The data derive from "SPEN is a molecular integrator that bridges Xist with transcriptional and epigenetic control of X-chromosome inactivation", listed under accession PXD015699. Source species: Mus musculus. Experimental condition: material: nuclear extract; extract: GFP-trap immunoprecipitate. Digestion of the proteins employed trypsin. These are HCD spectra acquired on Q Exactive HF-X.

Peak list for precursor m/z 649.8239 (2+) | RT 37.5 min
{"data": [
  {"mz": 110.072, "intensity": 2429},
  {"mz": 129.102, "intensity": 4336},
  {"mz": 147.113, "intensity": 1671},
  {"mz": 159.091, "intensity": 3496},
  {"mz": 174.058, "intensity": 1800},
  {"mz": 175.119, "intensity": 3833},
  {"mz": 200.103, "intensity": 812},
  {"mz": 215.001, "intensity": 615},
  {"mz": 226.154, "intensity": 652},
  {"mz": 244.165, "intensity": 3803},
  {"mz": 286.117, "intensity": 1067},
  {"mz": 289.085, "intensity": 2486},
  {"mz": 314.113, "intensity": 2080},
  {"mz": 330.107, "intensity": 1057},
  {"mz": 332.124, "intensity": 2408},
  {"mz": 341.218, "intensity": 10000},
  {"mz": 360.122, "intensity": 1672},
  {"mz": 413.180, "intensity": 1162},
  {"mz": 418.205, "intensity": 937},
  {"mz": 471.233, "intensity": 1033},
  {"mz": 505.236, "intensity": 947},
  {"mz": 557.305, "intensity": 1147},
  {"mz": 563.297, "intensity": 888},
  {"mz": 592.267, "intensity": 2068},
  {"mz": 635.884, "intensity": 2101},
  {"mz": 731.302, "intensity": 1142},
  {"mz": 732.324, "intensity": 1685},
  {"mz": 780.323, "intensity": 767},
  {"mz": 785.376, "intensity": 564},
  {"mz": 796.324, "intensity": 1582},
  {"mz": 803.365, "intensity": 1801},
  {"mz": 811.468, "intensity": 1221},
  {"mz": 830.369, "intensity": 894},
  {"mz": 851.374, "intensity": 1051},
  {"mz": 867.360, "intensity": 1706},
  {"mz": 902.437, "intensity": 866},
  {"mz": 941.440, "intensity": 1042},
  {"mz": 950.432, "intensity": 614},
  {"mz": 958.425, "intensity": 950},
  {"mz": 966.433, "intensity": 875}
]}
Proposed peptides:
1) [+42.0106]-MDAQKDVQPPK: 99%
Modified residues: acetylation on the N-terminus | Molecular formula: C55H91N15O19S | Calculated monoisotopic mass: 1297.6336 Da | Share of listed intensity explained: 49% | Backbone bonds with an ion: 9 of 10 | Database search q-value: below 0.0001 | Protein match: DNA-directed RNA polymerases I, II, and III subunit RPABC4 (Polr2k, Q63871) | Residues: 1-11 | Measured neutral mass: 1297.633 Da | Order not shown by the fragments: K5-D6
Labelled peaks:
147.11,y1
244.17,y2
341.22,y3
811.47,y7
563.30,y10++
174.06,b1
289.09,b2
360.12,b3
731.30,b6
830.37,b7
958.43,b8
129.10,y1-H2O
226.15,y2-H2O
332.12,a3
200.10,AQ internal